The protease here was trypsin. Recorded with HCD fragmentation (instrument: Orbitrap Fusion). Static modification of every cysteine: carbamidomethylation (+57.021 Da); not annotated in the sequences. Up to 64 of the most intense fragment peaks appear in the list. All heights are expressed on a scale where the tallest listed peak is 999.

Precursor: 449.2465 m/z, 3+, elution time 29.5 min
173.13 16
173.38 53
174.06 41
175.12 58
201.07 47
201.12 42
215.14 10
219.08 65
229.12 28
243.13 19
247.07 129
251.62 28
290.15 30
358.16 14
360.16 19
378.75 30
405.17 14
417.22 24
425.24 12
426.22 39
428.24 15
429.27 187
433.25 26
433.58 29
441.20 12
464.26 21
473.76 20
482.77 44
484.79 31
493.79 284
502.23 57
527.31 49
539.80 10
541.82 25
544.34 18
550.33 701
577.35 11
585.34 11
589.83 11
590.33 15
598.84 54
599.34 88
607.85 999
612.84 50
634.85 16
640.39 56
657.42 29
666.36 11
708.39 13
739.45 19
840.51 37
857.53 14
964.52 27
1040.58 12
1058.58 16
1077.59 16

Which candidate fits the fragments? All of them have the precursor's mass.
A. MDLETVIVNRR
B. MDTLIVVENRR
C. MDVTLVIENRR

A fits best. Totals of matched b and y ions: 10 for A, 4 for B and 4 for C.

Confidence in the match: 0.99
Peak annotations:
- 175.12: y1
- 657.42: y5
- 378.75: y6^2
- 857.53: y7
- 429.27: y7^2
- 493.79: y8^2
- 550.33: y9^2
- 607.85: y10^2
- 247.07: b2
- 360.16: b3
- 428.24: y3-NH3
- 527.31: y4-NH3
- 640.39: y5-NH3
- 739.45: y6-NH3
- 840.51: y7-NH3
- 484.79: y8-H2O^2
- 541.82: y9-NH3^2
- 598.84: y10-H2O^2
- 599.34: y10-NH3^2
- 219.08: a2
- 173.13: int(TV-CO)
- 201.12: int(TV)
- 215.14: int(LE-CO)
- 229.12: int(DL)
- 243.13: int(LE)
- 358.16: int(DLE)